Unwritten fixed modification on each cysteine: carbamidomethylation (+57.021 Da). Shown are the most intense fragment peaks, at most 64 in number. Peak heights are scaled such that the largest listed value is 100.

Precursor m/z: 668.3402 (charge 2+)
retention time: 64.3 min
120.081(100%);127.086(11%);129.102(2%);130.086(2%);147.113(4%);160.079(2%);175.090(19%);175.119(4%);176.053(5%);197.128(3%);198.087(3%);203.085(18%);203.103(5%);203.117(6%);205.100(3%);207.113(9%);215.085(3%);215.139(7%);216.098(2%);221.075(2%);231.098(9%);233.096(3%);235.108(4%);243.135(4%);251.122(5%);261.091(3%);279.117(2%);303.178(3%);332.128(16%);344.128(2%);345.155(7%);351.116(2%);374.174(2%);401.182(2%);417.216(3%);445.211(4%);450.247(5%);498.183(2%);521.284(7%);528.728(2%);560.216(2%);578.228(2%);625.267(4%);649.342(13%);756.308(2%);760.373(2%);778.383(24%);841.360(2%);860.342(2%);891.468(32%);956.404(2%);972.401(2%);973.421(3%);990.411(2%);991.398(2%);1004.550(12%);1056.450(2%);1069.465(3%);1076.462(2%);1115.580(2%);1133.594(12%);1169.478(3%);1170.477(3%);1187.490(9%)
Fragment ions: y1 175.12, y2 303.18, y3 450.25, y4 521.28, y5 649.34, y6 778.38, y7 891.47, y8 1004.55, y9 1133.59, b2 203.09, b3 332.13, b4 445.21, y6-H2O 760.37, y9-H2O 1115.58, a2 175.09, a4 417.22, int EI-CO 215.14, int ME-CO 233.10, int EI 243.14, int ME 261.09, int MEI 374.17, immonium F 120.08
First choice: AMEILEQAFQR
Confidence: 99%
Not ruled out: none close
Share of listed intensity explained: 67%
Backbone bonds with an ion: 9 of 10
Protein: Acetylornithine aminotransferase (argD, A0A857DKM6)
Measured neutral mass: 1334.666 Da

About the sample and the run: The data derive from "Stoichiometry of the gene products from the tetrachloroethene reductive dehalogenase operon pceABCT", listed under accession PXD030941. Taxonomy: Dehalobacter restrictus. Sonication lysis, ultracentrifugation into soluble and membrane fractions, RapiGest, reduction/alkylation, Trypsin/LysC digestion, C18 stage tip; nanoLC C18 150 min gradient on Orbitrap Exploris 480, DDA top10 HCD. The peptides come from proteins digested with trypsin. Setup: Orbitrap Exploris 480, HCD.